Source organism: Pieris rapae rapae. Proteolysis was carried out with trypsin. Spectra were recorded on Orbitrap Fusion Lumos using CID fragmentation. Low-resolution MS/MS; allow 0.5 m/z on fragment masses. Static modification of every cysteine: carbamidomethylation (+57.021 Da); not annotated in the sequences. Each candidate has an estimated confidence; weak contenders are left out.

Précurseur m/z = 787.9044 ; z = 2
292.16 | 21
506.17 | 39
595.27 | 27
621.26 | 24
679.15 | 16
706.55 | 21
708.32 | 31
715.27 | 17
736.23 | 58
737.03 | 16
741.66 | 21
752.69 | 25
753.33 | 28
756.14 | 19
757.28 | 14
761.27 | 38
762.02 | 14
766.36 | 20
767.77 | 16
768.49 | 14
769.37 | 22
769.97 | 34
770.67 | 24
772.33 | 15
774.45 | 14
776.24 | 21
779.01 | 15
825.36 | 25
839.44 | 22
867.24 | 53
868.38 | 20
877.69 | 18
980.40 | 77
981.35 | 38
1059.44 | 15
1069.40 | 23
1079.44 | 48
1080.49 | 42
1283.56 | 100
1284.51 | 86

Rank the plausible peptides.
YKGFVLMDDFLAR
Match confidence: 99%

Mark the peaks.
1283.56 y11, 1284.51 y11 M+1, 980.40 y8, 736.23 y6, 867.24 y7, 1079.44 y9, 506.17 y4, 981.35 y8 M+1, 708.32 b6, 595.27 b5, 621.26 y5, 1069.40 b9, 839.44 b7, 706.55 y12(2+), 292.16 b2, 868.38 y7 M+1, 737.03 y6 M+1, 779.01 precursor-H2O(2+)

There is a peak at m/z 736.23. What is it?
The ion y6 gives the peak at m/z 736.23; it corresponds to the last 6 residues (DDFLAR), charge 1+.

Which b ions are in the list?
b2, b5, b6, b7 and b9.

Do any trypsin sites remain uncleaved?
1, located after K2.